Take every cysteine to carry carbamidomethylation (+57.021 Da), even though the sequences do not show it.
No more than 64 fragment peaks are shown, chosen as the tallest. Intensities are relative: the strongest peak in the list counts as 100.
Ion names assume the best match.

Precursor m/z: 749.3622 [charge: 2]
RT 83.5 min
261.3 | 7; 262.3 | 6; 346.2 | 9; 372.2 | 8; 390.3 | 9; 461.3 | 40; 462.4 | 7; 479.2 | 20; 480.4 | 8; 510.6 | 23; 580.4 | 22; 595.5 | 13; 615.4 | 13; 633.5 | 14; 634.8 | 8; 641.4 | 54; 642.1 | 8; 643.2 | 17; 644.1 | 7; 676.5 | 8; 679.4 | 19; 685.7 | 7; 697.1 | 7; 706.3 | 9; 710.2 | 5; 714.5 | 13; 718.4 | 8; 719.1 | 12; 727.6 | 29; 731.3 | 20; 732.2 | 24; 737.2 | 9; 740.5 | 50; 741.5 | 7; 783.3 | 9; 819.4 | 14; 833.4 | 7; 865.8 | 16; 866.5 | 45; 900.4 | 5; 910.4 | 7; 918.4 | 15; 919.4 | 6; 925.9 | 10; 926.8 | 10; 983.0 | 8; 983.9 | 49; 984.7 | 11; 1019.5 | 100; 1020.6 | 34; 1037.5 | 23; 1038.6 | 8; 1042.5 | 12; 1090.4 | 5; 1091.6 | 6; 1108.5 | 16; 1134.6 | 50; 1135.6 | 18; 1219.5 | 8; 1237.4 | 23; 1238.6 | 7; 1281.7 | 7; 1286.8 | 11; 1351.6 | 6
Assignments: 580.4 (y5), 679.4 (y6 +V), 1019.5 (y9 +PNE), 510.6 (y9++), 1134.6 (y10 +D), 1281.7 (y11 +F), 641.4 (y11++), 479.2 (b4), 819.4 (b7 +PNE), 918.4 (b8 +V), 346.2 (b3-H2O), 900.4 (b8-H2O), 461.3 (b4-H2O or y8++), 740.5 (prec-H2O++), 919.4 (b8 isotope), 1020.6 (y9 isotope), 1135.6 (y10 isotope)
Top hit: DTFDPNEVLAENK[Label:13C(6)] [confident, 99%]
Modifications: a heavy SILAC label on K13; Elemental formula: C58[13C]6H98N16O25; Calculated mass: 1496.7090 Da; Matched intensity: 45%; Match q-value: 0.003; Protein's organism: Saccharomyces cerevisiae; Order taken from the database: D1-T2, P5-E7, L9-K13

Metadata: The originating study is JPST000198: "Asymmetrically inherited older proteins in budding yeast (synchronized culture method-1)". Sample species: Saccharomyces cerevisiae. Sample details: material: daughter cells; treatment: alpha-factor synchronization; time: one cell cycle after G1 release; fraction: fraction 1. The proteins were cleaved with trypsin. The instrument in this experiment was LTQ Orbitrap. MS2 resolution: low (0.5 m/z tolerance).